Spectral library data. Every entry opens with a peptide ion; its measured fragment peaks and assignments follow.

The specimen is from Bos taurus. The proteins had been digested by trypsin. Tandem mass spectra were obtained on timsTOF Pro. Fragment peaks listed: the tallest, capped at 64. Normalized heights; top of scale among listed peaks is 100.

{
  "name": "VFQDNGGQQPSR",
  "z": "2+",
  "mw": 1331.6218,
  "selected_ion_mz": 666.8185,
  "peak_list": [[1096.480,9.1],[1087.458,7.8],[1086.497,26.4,"y10"],[1070.468,5.6],[1053.436,5.2],[975.425,4.9],[959.469,8.0],[958.436,60.2,"y9"],[957.419,4.7,"b9-NH3"],[942.427,7.4],[941.520,13.6],[843.403,22.5,"y8"],[789.413,7.8],[731.397,12.8],[729.365,27.2,"y7"],[711.260,4.7],[672.345,39.8,"y6"],[658.816,48.0],[658.305,43.1,"precursor-NH3^2"],[658.281,11.3],[658.256,10.9],[657.821,15.1],[657.806,5.6,"precursor-H2O^2"],[650.247,16.3],[644.807,7.2],[644.278,4.7,"b6-NH3"],[640.782,5.6],[636.279,7.8],[633.305,7.8],[617.788,24.7],[617.281,12.4,"y11^2"],[615.324,7.4,"y5"],[613.304,4.9],[613.261,6.0],[609.768,9.5],[608.275,15.5,"y11-H2O^2"],[604.276,12.2,"b5"],[600.265,10.7],[595.450,6.2],[587.259,5.4],[585.212,5.2],[582.792,4.9],[545.766,5.4],[543.752,75.7,"y10^2"],[536.245,5.2],[535.751,7.0],[534.741,16.7,"y10-H2O^2"],[519.253,4.5],[509.720,6.2],[507.960,8.3],[490.227,6.0,"b4"],[488.281,6.6],[487.266,21.9,"y4"],[482.736,9.9],[471.706,4.7],[448.244,4.7],[446.216,11.5],[375.209,10.9,"b3"],[372.228,6.8],[361.213,10.1],[359.206,100.0,"y3"],[347.208,4.9,"a3"],[313.158,9.3],[209.425,8.5]]
}
ID confidence: high, 99%

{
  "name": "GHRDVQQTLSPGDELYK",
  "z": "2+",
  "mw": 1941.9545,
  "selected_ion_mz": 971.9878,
  "peak_list": [[1281.600,14.6],[1122.582,13.5,"b10"],[1104.551,14.6,"b10-H2O"],[1036.542,20.2],[995.790,10.7],[976.703,5.6],[974.912,12.4],[973.965,38.8],[973.822,12.9],[966.637,24.2],[966.318,10.7],[964.001,5.6],[963.472,27.5,"precursor-NH3^2"],[963.442,17.4],[962.981,15.2,"precursor-H2O^2"],[954.952,24.2],[954.474,19.7],[951.791,10.7],[949.813,34.8],[945.052,44.9],[923.880,53.9],[908.467,5.6],[908.420,28.6,"y8"],[907.939,7.3],[899.430,33.7],[898.921,11.2,"b16^2"],[896.346,100.0],[890.915,11.2],[890.415,6.2,"y8-H2O"],[878.940,11.2],[847.828,5.1],[844.138,5.1],[836.444,15.2],[822.404,31.5],[817.906,12.4],[817.391,44.9,"b15^2"],[809.892,14.0],[804.411,30.9],[798.570,5.1],[724.339,18.5,"y6"],[702.242,10.1],[693.340,11.2,"b6"],[675.305,30.3],[658.795,5.1],[629.331,11.8],[627.090,5.1],[599.269,32.0],[581.781,29.8],[565.281,12.9,"b5"],[554.318,21.9],[553.296,14.0],[552.319,18.5],[552.307,34.3,"y4"],[552.296,5.6],[552.281,24.7],[540.777,20.2],[466.215,5.1,"b4"],[436.923,5.1],[435.633,5.1],[423.263,33.1,"y3"],[414.148,5.6],[219.423,5.1],[183.091,5.1],[160.259,5.1]]
}
ID confidence: high, 99%

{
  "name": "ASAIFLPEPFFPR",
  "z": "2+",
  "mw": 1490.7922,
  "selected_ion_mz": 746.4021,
  "peak_list": [[1155.555,1.4],[1151.624,2.3],[1149.608,20.3,"y9"],[1014.025,1.4],[1008.519,1.9],[1002.540,16.5,"y8"],[996.239,2.1],[947.531,1.5],[934.462,1.6],[920.492,2.0],[906.464,1.5],[903.473,1.5],[890.415,1.4],[889.507,1.4],[889.453,100.0,"y7"],[870.953,1.5],[803.771,1.6],[798.146,1.9],[792.406,2.9,"y6"],[743.147,1.4],[727.966,1.6],[719.389,1.4],[717.435,1.4],[700.374,2.1],[692.407,1.8],[671.392,2.3],[667.367,1.5,"y11^2"],[663.357,7.2,"y5"],[654.363,1.4],[632.355,2.2],[603.351,22.7,"b6"],[603.329,1.5],[585.344,6.2,"b6-H2O"],[575.354,10.5,"a6"],[569.300,2.1],[558.332,3.8],[557.346,3.5],[515.315,3.1],[514.321,1.4],[514.301,4.6],[502.776,1.8],[490.268,25.9,"b5"],[472.257,2.9,"b5-H2O"],[462.270,6.3,"a5"],[456.281,1.8],[445.234,9.5,"y7^2"],[444.215,1.4],[411.262,2.9],[402.218,2.2,"y3-NH3"],[401.251,1.4],[401.223,2.4],[377.178,1.6],[343.211,1.4],[343.197,4.5,"b4"],[332.202,1.6],[325.187,1.5,"b4-H2O"],[316.230,1.5],[315.203,4.8,"a4"],[289.417,1.4],[272.176,3.1,"y2"],[271.458,1.4],[260.143,1.9],[230.114,2.7,"b3"],[221.142,1.6]]
}
ID confidence: high, 99%

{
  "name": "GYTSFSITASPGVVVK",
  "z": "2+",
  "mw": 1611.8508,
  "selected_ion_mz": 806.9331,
  "peak_list": [[1291.735,3.8,"y13"],[1269.626,3.8],[1205.703,4.9],[1204.688,4.9,"y12"],[1057.625,36.2,"y11"],[1015.472,8.1,"b10"],[973.477,3.9],[971.598,23.4],[970.605,15.3,"y10"],[911.432,4.6],[857.506,100.0,"y9"],[857.409,5.6,"b8"],[851.443,4.2],[839.400,13.0,"b8-H2O"],[821.391,4.5],[798.925,9.5],[797.936,18.5,"precursor-H2O^2"],[788.423,5.7],[775.914,3.6],[774.423,4.0],[758.460,4.0],[757.367,4.1],[756.461,40.3,"y8"],[756.354,10.8,"b7"],[739.330,3.6],[738.349,19.9,"b7-H2O"],[731.419,4.0],[731.376,3.9],[720.330,13.3],[713.885,8.6],[705.348,3.8],[697.388,10.6],[696.894,3.8,"y14^2"],[694.377,4.2],[686.436,6.5],[686.414,7.5],[685.423,73.2,"y7"],[665.891,5.2],[659.355,3.8],[646.345,5.4],[643.270,10.2,"b6"],[625.268,11.9,"b6-H2O"],[607.257,5.1],[603.344,3.8],[598.394,76.6,"y6"],[580.269,3.9],[576.282,5.9],[575.282,4.5],[573.273,7.6],[567.602,5.2],[538.232,22.4,"b5-H2O"],[521.203,4.0],[520.219,5.0],[514.239,4.5],[510.235,8.0],[409.177,8.1,"b4"],[395.694,4.5],[391.161,9.6,"b4-H2O"],[373.150,8.5],[345.251,9.1,"y3"],[322.139,9.0,"b3"],[318.147,4.4],[304.131,6.1,"b3-H2O"],[276.132,3.7]]
}
ID confidence: high, 99%

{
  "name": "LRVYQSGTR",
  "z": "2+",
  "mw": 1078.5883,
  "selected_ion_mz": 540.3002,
  "peak_list": [[949.480,49.0,"y8-NH3"],[923.496,25.1],[908.463,15.6],[905.492,36.6,"b8"],[878.457,28.0],[866.418,15.2],[866.372,30.0],[866.353,20.6],[844.441,16.9],[810.427,23.1],[810.413,44.5,"y7"],[804.437,28.0,"b7"],[791.354,16.1],[783.427,15.2],[760.387,18.5],[759.365,60.9],[749.288,28.8],[711.340,32.9,"y6"],[694.283,16.1],[675.350,15.6],[661.289,18.1],[660.345,28.8],[660.296,95.1],[615.352,16.5],[607.348,20.2],[606.344,19.3],[564.009,16.5],[543.304,18.9],[541.968,33.3],[533.337,21.0],[532.739,16.1],[531.792,100.0,"precursor-NH3^2"],[531.751,21.0],[531.307,16.1,"precursor-H2O^2"],[530.997,27.6],[525.805,46.5],[525.298,22.2],[523.274,16.5],[519.788,37.0],[518.287,64.2],[517.314,19.3],[517.296,38.7],[514.268,20.6],[514.235,18.9],[509.296,14.8],[509.281,54.7],[507.786,32.5],[504.338,25.5],[504.217,21.0],[490.711,31.7],[487.277,27.6],[484.213,27.2],[433.690,18.9],[412.243,24.3],[396.188,21.8],[391.194,14.8],[387.177,14.4],[384.201,18.9],[380.688,18.9],[333.190,14.4,"y3"],[322.645,26.8],[309.234,16.1],[308.712,22.2],[263.123,25.5]]
}
ID confidence: high, 98%